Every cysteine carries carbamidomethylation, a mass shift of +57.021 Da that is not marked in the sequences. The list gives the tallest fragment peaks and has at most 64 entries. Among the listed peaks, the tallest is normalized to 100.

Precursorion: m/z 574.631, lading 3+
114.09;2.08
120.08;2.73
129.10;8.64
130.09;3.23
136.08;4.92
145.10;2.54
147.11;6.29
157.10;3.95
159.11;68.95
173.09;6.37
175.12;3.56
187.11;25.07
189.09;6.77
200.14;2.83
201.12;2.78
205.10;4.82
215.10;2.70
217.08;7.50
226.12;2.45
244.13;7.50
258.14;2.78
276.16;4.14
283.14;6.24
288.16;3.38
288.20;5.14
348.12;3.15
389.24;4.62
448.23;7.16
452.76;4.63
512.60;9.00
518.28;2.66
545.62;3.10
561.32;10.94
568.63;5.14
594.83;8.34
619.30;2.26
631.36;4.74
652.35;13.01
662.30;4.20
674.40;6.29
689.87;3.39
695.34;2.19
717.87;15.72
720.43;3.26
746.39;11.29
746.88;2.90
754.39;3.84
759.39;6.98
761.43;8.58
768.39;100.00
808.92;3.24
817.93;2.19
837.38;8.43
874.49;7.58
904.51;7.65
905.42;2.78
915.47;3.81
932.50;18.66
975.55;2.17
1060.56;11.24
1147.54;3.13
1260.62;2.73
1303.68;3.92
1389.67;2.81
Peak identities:
- y1-H2O, 129.10
- y1-NH3, 130.09
- y1, 147.11
- a2, 159.11
- b2, 187.11
- internal VT, 201.12
- internal DK, 244.13
- y2-H2O, 258.14
- y2, 276.16
- b3, 288.16
- internal TMD, 348.12
- y3, 389.24
- y12³⁺, 512.60
- y4, 518.28
- y13³⁺, 545.62
- precursor-H2O³⁺, 568.63
- y9²⁺, 594.83
- y5, 631.36
- y10²⁺, 652.35
- y11²⁺, 717.87
- y6, 746.39
- y12-H2O²⁺, 759.39
- y12²⁺, 768.39
- y13-H2O²⁺, 808.92
- y13²⁺, 817.93
- y7, 874.49
- y8, 1060.56
- y10, 1303.68
Peptide: SVTMDKWKDIELEK
How sure: 99%
Modified residues: none; Theoretical neutral mass: 1720.8706 Da; Cleavages seen: 13 of 13; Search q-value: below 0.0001; Protein match: ADP-ribosylation factor GTPase-activating protein 1 (ARFGAP1, Q8N6T3); Position in protein: 61-74; Species: Homo sapiens; Neutral mass: 1720.871 Da; Stretches of unproven order: none

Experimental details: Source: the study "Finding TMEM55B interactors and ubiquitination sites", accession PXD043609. The specimen is from Homo sapiens. Recorded for this sample: strain: U2OS; material: cells; genotype: overexpression of TMEM55B-GFP; extract: GFP immunoprecipitation, gel bands. The protease here was trypsin. Tandem mass spectra were obtained on Orbitrap Fusion Lumos by means of HCD fragmentation.